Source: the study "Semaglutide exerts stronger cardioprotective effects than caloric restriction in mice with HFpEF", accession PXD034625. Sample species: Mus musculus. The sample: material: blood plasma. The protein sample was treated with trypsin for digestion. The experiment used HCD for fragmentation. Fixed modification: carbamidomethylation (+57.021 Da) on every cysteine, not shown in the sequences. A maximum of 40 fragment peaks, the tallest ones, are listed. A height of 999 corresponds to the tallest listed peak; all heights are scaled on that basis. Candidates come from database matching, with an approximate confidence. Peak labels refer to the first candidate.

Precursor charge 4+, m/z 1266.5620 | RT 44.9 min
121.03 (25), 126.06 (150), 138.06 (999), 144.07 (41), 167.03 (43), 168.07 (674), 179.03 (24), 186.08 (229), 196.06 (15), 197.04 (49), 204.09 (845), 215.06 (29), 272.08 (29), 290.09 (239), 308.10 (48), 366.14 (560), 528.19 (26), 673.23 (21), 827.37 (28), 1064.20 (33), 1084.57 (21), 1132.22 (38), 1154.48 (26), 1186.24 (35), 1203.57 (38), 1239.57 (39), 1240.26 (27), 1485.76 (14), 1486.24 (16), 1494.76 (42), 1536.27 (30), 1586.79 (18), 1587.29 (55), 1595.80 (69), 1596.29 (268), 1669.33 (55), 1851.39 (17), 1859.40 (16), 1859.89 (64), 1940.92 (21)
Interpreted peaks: none made
Call: unknown
Observed mass: 5062.219 Da